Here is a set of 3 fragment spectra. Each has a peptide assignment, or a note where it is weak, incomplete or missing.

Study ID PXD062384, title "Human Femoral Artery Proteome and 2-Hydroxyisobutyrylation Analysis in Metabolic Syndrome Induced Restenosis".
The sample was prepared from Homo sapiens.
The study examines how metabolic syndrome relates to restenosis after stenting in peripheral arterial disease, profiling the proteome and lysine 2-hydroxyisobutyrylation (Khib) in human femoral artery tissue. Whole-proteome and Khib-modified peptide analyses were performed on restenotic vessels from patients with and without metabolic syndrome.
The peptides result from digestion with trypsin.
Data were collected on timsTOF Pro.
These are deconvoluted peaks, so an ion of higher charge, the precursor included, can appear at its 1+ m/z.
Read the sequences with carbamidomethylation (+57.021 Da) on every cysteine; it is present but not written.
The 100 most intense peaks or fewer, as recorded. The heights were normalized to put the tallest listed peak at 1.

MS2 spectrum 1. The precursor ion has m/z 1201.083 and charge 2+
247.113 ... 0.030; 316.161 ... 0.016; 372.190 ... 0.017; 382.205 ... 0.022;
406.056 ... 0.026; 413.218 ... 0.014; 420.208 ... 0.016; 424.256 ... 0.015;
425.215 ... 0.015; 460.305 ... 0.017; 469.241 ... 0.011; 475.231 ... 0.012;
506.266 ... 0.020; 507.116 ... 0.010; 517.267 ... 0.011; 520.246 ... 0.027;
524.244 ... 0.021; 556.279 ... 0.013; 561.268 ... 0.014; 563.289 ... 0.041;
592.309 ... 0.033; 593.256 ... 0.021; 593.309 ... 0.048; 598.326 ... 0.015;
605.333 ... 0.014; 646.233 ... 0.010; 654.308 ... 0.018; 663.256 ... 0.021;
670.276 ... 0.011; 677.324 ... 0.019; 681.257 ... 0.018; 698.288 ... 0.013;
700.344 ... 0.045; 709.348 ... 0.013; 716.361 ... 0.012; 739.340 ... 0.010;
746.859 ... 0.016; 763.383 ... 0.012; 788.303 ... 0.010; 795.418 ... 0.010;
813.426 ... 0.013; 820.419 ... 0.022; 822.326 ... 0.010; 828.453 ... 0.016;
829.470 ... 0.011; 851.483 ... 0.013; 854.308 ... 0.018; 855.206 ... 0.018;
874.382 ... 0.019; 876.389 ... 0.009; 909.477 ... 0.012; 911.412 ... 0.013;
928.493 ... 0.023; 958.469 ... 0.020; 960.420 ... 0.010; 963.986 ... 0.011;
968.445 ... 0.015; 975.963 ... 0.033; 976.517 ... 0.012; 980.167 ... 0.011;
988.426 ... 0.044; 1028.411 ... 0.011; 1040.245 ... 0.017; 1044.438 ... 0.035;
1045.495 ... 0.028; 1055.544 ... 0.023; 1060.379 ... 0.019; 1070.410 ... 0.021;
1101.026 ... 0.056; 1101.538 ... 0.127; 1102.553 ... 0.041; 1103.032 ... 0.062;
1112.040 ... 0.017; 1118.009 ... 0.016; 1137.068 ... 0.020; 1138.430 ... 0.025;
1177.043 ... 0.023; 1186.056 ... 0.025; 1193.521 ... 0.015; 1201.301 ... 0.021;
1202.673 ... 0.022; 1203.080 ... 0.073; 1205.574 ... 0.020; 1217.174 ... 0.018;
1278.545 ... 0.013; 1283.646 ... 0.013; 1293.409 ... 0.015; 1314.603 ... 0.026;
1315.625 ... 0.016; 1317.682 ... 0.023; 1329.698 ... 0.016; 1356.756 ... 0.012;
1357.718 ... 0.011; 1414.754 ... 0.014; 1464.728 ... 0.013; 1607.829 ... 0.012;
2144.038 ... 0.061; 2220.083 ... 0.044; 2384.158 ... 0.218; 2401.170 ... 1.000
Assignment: SLGPNSCSANGPGLYLIHGPNLY
P(correct): 99%
Modifications: only the fixed ones
Calculated monoisotopic mass: 2400.1532 Da
Backbone bonds with an ion: 12 of 22
Residues whose order the peaks leave open: S1-L2, P4-N5, C7-A9, P12-L16, P20-L22
Peak annotations: 506.266: y4, 563.289: y5 +G, 700.344: y6 +H, 813.426: y7 +I, 1356.756: y12, 2144.038: y20, 1101.026: y21++ +G, 469.241: b5, 556.279: b6 +S, 874.382: b9 +CSA, 988.426: b10 +N, 2220.083: b22, 909.477: y8-NH3, 958.469: y18-NH3++, 698.288: b7-H2O, 1028.411: b11-NH3, 1045.495: b21-NH3++, 1101.538: b22-H2O++, 2401.170: prec

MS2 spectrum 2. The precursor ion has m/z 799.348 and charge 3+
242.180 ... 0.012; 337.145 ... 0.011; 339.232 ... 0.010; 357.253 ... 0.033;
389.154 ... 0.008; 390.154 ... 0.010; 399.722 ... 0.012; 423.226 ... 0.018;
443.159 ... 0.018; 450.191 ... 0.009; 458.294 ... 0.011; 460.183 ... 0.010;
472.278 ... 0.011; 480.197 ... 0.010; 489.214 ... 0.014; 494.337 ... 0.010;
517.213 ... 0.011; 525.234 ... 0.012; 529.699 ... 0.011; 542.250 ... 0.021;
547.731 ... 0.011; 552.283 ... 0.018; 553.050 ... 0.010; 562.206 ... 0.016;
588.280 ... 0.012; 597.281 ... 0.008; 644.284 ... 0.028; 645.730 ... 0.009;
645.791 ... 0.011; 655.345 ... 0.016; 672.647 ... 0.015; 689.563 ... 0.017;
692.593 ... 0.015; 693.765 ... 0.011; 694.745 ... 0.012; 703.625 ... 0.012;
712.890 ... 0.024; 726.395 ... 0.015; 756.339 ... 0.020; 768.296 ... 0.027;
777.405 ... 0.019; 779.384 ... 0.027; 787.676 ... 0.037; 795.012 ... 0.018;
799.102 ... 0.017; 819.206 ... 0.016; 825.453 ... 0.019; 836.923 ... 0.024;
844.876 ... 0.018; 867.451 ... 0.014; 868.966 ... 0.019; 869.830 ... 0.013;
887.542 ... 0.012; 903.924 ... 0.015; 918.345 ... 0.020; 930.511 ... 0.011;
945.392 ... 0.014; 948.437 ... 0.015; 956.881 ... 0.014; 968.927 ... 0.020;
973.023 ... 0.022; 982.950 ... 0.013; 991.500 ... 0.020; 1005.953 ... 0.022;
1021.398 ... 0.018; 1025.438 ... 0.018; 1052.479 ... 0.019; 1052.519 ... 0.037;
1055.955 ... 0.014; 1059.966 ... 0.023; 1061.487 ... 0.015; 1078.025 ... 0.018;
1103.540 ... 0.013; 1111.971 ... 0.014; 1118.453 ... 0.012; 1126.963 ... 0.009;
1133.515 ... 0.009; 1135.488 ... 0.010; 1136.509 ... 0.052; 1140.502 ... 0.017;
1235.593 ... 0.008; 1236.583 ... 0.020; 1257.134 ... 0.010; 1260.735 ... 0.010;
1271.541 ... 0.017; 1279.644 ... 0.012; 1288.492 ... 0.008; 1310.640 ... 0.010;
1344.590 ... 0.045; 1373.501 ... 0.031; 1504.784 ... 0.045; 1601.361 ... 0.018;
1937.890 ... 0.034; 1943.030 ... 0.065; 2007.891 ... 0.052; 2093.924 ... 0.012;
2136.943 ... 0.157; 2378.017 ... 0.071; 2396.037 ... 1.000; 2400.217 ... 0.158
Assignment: MQEAMTQEVSDVFSDTTTPIK with a calcium ion in place of two protons (+37.947 Da) (unlocalised)
P(correct): 40%
Peak annotations: 357.253: y3 +PIK, 458.294: y4 +T, 1310.640: y12, 968.927: y17++, 2007.891: y18 +A, 2136.943: y19 +E, 389.154: b3 +MQE, 460.183: b4 +A, 991.500: y9-H2O, 1059.966: y19-H2O++, 443.159: b4-NH3, 2396.037: prec

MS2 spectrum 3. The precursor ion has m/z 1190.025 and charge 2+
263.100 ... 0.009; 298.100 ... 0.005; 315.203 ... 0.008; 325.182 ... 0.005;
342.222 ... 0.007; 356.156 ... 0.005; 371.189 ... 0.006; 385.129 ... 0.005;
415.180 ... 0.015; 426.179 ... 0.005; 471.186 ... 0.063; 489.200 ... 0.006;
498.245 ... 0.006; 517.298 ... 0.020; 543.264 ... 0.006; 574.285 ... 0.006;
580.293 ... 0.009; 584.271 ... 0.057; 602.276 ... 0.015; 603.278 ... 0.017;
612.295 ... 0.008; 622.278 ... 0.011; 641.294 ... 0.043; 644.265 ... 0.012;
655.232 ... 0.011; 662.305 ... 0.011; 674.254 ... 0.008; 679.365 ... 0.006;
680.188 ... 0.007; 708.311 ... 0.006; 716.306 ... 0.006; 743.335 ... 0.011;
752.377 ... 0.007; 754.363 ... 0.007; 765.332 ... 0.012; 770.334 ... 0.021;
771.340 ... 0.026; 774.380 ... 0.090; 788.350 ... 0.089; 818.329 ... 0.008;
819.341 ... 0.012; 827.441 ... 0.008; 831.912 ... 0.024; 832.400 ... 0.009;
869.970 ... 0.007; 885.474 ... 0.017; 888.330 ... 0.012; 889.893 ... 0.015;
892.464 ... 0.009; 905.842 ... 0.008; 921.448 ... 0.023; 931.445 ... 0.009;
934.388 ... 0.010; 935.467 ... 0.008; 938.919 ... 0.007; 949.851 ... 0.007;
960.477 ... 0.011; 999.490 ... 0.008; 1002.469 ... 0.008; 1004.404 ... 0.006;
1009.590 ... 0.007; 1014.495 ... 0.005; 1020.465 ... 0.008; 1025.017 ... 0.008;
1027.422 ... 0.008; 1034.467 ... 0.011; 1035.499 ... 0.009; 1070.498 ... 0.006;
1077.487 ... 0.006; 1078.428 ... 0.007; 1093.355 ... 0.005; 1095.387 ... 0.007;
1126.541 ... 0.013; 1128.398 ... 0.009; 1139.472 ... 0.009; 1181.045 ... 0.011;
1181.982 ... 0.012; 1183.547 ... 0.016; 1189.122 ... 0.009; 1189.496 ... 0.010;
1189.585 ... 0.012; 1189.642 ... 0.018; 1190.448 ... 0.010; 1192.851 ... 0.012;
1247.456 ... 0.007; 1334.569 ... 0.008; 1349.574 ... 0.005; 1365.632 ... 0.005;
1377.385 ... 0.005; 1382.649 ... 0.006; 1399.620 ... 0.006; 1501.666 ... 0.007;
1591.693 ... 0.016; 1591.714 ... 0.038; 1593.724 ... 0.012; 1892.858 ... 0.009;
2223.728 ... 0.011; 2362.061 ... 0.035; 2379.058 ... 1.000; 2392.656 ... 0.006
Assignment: EPFDLGEPEQSN[Deamidated]GGFPCTTAPK
P(correct): 55%
Peak annotations: 315.203: y3 +APK, 517.298: y5 +TT, 774.380: y7 +PC, 921.448: y8 +F, 1035.499: y10 +GG, 1365.632: y13 +QSN[Deamidated], 1591.714: y15 +PE, 489.200: b4, 602.276: b5 +L, 788.350: b7 +GE, 960.477: y9-H2O, 356.156: b3-H2O, 471.186: b4-H2O, 584.271: b5-H2O, 641.294: b6-H2O, 770.334: b7-H2O, 574.285: a5, 415.180: int DLGE